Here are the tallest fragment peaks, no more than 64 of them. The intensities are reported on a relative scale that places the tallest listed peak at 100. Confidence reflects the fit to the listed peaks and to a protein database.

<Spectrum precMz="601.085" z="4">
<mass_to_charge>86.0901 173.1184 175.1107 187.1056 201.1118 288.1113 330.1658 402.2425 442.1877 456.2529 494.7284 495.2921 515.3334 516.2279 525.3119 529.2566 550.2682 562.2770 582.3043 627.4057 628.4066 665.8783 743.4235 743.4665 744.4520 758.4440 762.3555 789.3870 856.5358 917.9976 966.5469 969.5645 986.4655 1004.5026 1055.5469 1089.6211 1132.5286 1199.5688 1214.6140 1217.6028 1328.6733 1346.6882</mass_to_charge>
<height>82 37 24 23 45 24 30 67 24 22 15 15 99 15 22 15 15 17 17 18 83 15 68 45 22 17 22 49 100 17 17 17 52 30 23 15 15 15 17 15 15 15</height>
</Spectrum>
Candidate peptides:
1) TVEVPYKGDVENTILDILGGLR (0.90)
Modifications: none | Chemical formula: C107H177N27O35 | Calculated mass: 2400.2900 Da
What each peak is:
mz,ion
173.1184,y3++
330.1658,b3
402.2425,y4
515.3334,y5
628.4066,y6
856.5358,y8
1217.6028,b11

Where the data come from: Sample species: Homo sapiens. Sample details: strain: TIG-120; material: dermal fibroblast cells. Peptides were generated by digestion with trypsin. Data were collected on TripleTOF 5600.